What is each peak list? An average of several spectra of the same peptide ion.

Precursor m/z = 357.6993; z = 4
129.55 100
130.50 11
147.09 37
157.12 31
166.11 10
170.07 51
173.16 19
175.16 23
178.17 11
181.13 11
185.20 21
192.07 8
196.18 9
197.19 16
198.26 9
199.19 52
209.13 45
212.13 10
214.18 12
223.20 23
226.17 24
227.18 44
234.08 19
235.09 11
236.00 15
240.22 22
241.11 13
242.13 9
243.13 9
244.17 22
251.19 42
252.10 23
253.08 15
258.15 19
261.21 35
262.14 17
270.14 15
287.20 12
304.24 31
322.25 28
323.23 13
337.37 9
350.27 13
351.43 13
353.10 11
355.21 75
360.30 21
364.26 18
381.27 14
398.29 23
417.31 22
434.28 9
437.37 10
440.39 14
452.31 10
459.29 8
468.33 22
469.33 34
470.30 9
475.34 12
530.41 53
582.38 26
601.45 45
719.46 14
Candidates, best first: {"GAPEQILHLAHNK": 0.99}
Chemical formula: C63H102N20O18 | Share of listed intensity explained: 24% | Backbone bonds with an ion: 7 of 12
Matched peaks: 355.21 = b4 or b7++, 147.09 = y1, 261.21 = y2, 469.33 = y4, 582.38 = y5, 226.17 = b3, 398.29 = y3, 244.17 = y2-NH3, 360.30 = y6++, 381.27 = y3-NH3, 719.46 = y6, 452.31 = y4-NH3, 470.30 = y4 13C

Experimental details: Species: Zea mays. Fragmented by HCD. Low-resolution MS/MS; allow 0.5 m/z on fragment masses.